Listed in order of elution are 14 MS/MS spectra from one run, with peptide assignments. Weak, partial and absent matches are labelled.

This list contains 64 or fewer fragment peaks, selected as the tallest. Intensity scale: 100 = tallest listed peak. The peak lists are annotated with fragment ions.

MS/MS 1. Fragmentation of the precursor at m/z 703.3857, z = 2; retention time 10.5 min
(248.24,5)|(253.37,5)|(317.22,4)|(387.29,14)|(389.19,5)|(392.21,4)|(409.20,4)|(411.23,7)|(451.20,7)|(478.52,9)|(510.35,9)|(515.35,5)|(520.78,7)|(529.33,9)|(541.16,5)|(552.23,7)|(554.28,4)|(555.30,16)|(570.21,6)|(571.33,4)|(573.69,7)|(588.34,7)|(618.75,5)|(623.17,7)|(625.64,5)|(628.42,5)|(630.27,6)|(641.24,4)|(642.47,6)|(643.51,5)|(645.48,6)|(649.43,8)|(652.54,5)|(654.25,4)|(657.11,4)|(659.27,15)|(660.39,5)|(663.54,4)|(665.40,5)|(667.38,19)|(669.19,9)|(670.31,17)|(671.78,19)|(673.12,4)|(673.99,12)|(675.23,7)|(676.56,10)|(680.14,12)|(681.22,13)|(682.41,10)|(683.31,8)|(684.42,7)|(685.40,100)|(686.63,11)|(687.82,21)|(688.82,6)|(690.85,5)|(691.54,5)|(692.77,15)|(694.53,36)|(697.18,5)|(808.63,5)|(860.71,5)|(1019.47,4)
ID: no reliable match

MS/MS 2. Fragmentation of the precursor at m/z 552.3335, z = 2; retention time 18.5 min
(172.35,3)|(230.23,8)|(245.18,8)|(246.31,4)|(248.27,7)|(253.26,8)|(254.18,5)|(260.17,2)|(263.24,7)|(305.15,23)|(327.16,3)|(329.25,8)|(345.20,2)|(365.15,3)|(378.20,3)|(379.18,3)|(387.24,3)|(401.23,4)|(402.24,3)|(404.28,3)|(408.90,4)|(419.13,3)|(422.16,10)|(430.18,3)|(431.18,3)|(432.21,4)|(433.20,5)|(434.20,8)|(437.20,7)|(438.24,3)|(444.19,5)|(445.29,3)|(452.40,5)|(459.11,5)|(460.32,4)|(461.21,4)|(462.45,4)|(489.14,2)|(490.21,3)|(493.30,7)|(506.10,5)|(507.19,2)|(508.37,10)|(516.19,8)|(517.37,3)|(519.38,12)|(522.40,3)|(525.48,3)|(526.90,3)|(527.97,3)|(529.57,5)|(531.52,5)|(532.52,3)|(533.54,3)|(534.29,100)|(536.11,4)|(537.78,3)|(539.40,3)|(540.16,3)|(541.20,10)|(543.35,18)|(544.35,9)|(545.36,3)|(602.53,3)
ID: unassigned

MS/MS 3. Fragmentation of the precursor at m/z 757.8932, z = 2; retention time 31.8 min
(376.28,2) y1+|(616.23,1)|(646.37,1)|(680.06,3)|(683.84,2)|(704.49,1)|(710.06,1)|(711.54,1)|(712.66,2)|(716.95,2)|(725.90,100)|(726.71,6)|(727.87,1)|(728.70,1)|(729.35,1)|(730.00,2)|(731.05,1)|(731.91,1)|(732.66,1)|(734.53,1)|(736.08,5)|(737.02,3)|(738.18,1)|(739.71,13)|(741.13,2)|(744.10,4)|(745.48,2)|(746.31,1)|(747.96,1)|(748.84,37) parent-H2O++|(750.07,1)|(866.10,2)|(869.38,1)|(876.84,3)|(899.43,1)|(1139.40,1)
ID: [TMT6plex]-DK[Acetyl]MC[Carbamidomethyl]SM[Oxidation]VK[TMT6plex]
Posterior probability: 0.90
Bond coverage: 1 of 7
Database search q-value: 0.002
Stretches of unproven order: D1-V7

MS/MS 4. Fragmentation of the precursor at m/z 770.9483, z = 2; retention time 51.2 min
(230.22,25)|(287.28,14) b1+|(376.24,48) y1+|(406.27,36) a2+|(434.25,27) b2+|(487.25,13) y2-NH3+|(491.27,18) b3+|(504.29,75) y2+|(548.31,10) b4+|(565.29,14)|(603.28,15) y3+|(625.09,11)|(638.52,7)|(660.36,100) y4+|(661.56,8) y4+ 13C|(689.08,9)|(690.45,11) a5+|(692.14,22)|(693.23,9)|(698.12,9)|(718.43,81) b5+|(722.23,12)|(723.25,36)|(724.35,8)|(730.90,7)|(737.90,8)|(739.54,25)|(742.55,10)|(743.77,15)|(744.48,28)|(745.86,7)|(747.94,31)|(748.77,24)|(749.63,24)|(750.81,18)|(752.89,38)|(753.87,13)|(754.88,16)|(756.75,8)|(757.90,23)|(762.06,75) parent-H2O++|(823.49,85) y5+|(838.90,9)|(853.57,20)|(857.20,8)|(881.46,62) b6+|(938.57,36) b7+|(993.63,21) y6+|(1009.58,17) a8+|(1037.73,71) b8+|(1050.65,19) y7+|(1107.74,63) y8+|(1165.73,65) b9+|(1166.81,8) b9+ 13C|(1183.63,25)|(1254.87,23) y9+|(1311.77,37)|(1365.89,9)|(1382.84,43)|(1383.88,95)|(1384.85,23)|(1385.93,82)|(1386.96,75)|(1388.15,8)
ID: [TMT6plex]-GFGGK[Acetyl]YGVQK[TMT6plex]
Posterior probability: 0.99
Bond coverage: 9 of 9
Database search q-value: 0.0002
Stretches of unproven order: none

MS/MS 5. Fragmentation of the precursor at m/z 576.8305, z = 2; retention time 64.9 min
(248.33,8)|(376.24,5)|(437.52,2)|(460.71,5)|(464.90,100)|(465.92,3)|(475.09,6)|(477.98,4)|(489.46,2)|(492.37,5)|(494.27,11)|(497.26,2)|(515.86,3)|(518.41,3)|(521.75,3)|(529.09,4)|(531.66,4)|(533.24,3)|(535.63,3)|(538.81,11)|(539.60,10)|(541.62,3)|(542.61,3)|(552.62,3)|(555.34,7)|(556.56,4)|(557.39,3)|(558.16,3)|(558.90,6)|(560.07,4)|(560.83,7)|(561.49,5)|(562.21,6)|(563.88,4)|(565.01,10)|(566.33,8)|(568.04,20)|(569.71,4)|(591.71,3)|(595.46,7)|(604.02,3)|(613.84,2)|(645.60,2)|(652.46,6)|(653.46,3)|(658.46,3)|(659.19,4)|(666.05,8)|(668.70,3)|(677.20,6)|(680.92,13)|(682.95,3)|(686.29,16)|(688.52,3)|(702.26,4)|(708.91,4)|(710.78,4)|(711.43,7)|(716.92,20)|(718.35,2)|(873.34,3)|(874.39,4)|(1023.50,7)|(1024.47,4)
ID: none found

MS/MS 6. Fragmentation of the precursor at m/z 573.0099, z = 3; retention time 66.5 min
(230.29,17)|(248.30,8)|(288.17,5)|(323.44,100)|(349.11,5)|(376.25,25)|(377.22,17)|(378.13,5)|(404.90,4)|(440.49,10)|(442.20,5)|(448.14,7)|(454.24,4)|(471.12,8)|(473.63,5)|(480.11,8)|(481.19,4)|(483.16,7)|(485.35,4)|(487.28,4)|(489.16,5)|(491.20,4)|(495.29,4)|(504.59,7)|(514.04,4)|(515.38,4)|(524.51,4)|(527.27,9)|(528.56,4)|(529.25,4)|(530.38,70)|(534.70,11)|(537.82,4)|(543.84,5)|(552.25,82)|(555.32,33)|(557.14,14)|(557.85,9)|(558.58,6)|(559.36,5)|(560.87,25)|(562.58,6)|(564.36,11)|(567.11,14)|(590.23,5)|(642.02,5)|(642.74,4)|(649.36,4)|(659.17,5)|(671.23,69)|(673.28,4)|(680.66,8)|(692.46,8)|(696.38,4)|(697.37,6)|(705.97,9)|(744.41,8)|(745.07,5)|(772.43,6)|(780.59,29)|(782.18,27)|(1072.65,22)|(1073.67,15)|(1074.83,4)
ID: no reliable match

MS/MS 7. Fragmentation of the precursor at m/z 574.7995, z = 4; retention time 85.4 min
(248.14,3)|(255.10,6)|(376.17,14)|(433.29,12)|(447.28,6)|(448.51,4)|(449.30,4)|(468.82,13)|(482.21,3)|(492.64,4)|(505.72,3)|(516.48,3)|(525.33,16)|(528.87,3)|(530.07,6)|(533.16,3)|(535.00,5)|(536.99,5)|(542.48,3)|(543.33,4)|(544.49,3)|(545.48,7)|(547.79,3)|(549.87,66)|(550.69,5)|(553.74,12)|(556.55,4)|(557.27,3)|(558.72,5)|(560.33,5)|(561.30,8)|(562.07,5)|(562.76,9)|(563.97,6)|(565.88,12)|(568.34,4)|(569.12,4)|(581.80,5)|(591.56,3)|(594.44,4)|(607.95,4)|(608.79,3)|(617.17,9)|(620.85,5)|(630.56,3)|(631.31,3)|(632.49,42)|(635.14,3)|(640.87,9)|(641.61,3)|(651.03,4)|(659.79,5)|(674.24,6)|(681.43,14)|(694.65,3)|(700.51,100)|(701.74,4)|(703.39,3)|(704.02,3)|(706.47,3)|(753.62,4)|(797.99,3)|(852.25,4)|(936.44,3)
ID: no confident match

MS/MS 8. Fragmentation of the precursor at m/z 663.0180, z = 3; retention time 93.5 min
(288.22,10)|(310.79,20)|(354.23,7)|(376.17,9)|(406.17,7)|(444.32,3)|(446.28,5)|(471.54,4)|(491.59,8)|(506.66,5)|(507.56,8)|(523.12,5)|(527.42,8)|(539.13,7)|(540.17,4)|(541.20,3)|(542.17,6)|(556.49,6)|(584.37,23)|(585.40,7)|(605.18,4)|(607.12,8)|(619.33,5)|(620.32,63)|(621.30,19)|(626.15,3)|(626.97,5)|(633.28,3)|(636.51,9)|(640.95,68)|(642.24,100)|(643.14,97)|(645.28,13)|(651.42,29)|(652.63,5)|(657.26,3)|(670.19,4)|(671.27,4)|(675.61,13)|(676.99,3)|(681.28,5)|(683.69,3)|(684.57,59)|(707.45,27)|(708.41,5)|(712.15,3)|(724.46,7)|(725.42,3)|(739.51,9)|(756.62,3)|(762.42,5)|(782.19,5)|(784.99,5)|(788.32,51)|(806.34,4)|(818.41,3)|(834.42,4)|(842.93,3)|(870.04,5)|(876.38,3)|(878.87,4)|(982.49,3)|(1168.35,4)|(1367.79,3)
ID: no peptide assigned

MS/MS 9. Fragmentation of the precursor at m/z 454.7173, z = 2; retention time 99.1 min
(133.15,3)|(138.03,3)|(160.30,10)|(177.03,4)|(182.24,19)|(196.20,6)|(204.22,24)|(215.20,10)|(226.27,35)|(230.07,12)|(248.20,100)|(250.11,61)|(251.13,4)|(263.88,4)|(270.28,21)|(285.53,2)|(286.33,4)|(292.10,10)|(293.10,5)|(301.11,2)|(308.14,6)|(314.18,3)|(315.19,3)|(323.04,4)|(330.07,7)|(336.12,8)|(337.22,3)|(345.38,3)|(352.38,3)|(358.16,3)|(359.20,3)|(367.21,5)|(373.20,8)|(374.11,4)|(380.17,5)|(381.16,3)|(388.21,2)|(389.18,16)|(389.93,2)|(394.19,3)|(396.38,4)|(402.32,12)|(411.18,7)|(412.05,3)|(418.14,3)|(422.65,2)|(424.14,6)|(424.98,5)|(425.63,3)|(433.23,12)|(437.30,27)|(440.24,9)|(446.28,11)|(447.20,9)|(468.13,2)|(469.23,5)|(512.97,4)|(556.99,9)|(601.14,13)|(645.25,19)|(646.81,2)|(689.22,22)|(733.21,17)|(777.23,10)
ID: no peptide assigned

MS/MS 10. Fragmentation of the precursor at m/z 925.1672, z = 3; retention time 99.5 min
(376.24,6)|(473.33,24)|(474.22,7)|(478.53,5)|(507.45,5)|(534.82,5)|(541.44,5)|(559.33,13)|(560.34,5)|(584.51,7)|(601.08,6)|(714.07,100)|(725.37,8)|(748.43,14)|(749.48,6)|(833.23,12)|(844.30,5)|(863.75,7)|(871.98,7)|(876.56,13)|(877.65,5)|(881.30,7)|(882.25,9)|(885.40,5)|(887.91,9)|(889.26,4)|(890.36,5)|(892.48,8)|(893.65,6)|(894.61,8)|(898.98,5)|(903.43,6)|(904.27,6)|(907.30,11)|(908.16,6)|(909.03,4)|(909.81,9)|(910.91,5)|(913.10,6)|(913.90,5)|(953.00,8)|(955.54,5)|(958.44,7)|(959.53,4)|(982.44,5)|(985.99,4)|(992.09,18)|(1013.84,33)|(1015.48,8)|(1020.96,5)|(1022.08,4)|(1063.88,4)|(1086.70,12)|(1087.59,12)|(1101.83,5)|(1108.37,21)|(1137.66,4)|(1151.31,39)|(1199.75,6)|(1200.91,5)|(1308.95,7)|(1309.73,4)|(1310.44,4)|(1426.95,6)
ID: none found

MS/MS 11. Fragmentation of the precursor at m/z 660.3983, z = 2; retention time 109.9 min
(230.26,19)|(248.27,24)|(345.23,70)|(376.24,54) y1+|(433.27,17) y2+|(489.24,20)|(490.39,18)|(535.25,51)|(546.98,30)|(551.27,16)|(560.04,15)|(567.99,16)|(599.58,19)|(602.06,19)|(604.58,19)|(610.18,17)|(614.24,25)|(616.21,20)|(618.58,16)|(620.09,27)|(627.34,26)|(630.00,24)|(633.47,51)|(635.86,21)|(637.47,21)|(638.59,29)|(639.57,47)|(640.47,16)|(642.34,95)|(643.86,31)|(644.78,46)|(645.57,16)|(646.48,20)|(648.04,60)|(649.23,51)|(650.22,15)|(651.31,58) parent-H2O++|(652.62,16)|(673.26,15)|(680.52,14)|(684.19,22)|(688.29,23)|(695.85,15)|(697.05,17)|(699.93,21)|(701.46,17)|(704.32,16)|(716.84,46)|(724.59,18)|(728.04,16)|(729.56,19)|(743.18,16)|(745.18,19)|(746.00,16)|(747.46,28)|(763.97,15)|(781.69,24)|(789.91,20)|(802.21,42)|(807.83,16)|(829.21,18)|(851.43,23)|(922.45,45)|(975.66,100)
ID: [TMT6plex]-SERINGGK[TMT6plex] via the M+1 peak
Posterior probability: 0.30
Not ruled out: [TMT6plex]-LQYLIDLGR (confidence 0.20); something unlisted (confidence 0.50)
The evidence is split between these peptides.

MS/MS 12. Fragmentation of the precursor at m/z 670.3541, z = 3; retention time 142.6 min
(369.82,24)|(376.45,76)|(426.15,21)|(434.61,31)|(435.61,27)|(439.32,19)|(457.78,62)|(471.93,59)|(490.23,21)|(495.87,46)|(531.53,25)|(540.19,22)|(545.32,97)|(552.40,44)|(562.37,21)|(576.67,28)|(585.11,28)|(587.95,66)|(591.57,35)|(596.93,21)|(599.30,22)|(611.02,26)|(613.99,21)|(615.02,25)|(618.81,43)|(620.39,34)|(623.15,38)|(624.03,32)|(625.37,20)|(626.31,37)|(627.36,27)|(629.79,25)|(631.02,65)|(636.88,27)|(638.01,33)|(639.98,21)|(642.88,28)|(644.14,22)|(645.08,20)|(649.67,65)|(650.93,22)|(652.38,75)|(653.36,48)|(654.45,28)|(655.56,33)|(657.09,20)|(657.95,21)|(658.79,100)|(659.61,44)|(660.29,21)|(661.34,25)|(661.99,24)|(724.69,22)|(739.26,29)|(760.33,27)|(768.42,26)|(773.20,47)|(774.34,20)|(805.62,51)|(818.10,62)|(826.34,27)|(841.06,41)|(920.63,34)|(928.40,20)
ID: unidentified

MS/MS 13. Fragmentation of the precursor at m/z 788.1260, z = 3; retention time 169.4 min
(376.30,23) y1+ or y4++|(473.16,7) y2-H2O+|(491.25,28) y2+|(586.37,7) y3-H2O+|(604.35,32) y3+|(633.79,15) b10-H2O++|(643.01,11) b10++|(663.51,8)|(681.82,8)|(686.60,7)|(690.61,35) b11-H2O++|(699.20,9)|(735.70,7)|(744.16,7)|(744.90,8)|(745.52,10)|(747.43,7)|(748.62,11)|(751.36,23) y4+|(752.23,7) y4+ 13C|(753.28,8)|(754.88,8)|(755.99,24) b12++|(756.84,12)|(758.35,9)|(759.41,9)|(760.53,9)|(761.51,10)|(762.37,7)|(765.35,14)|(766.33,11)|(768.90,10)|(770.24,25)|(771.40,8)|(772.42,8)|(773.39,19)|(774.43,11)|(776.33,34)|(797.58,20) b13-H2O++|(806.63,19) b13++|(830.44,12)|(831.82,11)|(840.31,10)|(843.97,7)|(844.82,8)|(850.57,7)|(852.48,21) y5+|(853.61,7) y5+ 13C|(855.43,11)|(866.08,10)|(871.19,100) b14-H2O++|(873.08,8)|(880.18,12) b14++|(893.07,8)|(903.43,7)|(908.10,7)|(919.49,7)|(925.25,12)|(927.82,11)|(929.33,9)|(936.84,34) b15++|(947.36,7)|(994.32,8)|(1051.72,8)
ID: [TMT6plex]-LLLQGEADQSLLTFIDK[TMT6plex]
Posterior probability: 0.90
Bond coverage: 5 of 16
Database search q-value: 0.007
Stretches of unproven order: L1-S10, D16-K17

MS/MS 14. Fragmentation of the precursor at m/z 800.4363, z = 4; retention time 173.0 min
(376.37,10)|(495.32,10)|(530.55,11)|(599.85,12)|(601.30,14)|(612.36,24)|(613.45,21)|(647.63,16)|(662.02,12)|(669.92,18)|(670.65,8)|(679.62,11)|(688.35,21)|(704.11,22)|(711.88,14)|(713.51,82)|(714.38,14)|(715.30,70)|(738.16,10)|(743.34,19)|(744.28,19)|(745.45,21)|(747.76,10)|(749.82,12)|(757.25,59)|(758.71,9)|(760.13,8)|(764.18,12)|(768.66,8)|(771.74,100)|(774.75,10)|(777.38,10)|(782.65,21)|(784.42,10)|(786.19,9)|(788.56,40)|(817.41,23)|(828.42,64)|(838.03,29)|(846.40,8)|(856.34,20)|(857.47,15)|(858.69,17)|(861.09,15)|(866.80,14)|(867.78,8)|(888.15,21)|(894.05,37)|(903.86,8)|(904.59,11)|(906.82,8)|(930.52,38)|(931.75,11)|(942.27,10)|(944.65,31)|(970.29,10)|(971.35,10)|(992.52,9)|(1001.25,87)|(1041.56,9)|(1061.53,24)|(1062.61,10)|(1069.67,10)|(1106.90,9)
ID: none found

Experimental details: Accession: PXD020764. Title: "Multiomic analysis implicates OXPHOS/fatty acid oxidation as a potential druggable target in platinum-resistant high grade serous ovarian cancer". Source organism: Homo sapiens. Experimental condition: material: cells; health: high grade serous ovarian cancer; extract: acetyl-lysine peptide enrichment (acetylome); multiplexed conditions: cell line pairs (platinum-sensitive and resistant), carboplatin 8 h, 24 h or vehicle, plus bridge channel. Digestion enzyme: trypsin. The mass spectrometer used was Orbitrap Fusion, with CID as the fragmentation method. Fragments were measured at unit resolution, so match them within 0.5 m/z.